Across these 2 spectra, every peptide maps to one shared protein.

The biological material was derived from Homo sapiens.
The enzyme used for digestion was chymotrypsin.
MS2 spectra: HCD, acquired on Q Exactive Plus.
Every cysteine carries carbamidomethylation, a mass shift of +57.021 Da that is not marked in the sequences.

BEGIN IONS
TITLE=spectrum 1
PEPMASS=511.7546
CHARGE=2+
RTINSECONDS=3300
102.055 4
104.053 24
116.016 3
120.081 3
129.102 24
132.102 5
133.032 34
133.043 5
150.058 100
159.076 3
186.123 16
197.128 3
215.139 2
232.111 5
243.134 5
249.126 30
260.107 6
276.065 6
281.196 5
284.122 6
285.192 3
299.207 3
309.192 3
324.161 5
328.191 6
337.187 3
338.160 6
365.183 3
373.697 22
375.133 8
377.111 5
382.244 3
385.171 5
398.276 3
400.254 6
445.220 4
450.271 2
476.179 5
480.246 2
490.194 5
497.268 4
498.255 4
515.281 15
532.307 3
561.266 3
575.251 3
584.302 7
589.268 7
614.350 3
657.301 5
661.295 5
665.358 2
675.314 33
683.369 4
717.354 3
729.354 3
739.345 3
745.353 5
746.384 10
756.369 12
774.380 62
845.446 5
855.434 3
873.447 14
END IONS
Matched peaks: 150.058 = y1 +M, 249.126 = y2 +V, 186.123 = b2 +GK, 299.207 = b3 +L, 400.254 = b4 +T, 515.281 = b5 +D, 675.314 = b6 +C, 338.160 = b6^2, 774.380 = b7 +V, 873.447 = b8 +V, 281.196 = b3-H2O, 382.244 = b4-H2O, 497.268 = b5-H2O, 498.255 = b5-NH3, 657.301 = b6-H2O, 756.369 = b7-H2O, 855.434 = b8-H2O, 746.384 = a7, 197.128 = internal-LT-H2O, 215.139 = internal-LT, 232.111 = internal-CV-CO, 260.107 = internal-CV, 276.065 = internal-DC, 375.133 = internal-DCV, 377.111 = internal-TDC, 476.179 = internal-TDCV, 490.194 = internal-LTDC, 104.053 = imm M, 133.043 = imm C(cam)
Matches:
* GKLTDCVVM	0.99

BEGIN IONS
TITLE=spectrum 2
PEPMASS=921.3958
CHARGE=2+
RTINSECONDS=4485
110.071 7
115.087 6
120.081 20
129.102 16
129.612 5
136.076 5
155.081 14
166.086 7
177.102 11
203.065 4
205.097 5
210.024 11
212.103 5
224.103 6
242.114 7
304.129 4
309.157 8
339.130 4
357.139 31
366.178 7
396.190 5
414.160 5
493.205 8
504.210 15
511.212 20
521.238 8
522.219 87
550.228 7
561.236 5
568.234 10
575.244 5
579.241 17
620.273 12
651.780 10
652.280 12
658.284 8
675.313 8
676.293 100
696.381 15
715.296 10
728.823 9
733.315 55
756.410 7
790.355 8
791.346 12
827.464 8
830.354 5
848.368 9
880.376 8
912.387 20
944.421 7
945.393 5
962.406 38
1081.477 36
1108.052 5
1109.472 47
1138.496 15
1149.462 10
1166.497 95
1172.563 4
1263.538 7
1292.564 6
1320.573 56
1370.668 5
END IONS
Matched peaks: 166.086 = y1 +F, 522.219 = y5, 579.241 = y6 +G, 676.293 = y7 +P, 733.315 = y8 +G, 880.376 = y9 +F, 205.097 = b2 +GF, 620.273 = b6, 791.346 = b9 +GGG, 848.368 = b10 +G, 962.406 = b11 +N, 1109.472 = b12 +F, 1166.497 = b13 +G, 1263.538 = b14 +P, 1320.573 = b15 +G, 504.210 = y5-H2O, 658.284 = y7-H2O, 830.354 = b10-H2O, 1149.462 = b13-NH3, 575.244 = b13-NH3^2, 651.780 = b15-H2O^2, 652.280 = b15-NH3^2, 728.823 = b17-H2O^2, 177.102 = a2, 1081.477 = a12, 1138.496 = a13, 912.387 = precursor-H2O^2, 155.081 = internal-GP, 203.065 = internal-DS, 212.103 = internal-GPG, 224.103 = internal-PGS-H2O, 242.114 = internal-PGS, 309.157 = internal-GPGP, 357.139 = internal-PGSN[Deamidated], 396.190 = internal-PGPGS, 511.212 = internal-PGPGSN[Deamidated], 120.081 = imm F
Matches:
* GFGDSRGGGGNFGPGPGSN[Deamidated]F	0.95

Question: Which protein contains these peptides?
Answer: Heterogeneous nuclear ribonucleoproteins A2/B1 (HNRNPA2B1, P22626).

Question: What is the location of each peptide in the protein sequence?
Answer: GKLTDCVVM (45-53), GFGDSRGGGGNFGPGPGSNF (208-227).

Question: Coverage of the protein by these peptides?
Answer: 29 of its 353 residues (8%).